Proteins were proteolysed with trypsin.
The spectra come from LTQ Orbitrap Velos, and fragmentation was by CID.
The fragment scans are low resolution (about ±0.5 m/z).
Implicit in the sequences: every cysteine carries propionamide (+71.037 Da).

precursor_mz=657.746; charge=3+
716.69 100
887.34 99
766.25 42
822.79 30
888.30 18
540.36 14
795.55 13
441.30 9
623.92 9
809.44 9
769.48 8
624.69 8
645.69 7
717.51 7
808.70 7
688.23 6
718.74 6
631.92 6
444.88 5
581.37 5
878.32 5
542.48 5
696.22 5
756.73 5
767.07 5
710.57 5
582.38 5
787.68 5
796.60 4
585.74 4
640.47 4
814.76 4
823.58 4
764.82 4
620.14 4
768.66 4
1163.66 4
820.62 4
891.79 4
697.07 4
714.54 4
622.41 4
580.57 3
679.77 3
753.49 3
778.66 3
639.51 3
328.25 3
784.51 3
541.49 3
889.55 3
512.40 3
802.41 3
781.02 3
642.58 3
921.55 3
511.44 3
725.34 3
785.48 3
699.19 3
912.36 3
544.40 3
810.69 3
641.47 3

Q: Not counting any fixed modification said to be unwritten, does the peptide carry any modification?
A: No, there is none to report.

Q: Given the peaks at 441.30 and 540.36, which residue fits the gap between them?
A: The gap equals 99.06 and corresponds to valine (V), which has a residue mass of 99.07.

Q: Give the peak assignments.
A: 328.25 -> b3 | 441.30 -> b4 | 540.36 -> b5 | 541.49 -> b5 iso1 | 623.92 -> y11 2+ | 716.69 -> y13 2+ | 725.34 -> b7 | 766.25 -> y14 2+ | 795.55 -> y7 | 796.60 -> y7 iso1 | 822.79 -> y15 2+ | 887.34 -> y16 2+

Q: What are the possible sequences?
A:
1. VVELVGQPLLKPLIDIPK, probability 99%

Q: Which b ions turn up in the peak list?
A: b3, b4, b5 and b7.

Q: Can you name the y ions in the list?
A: y7, y11, y13, y14, y15 and y16.

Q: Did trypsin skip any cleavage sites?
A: Missed cleavages: none.

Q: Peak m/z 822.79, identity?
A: m/z 822.79 is assigned as y15 2+, that is, the last 15 residues (LVGQPLLKPLIDIPK), charge 2+.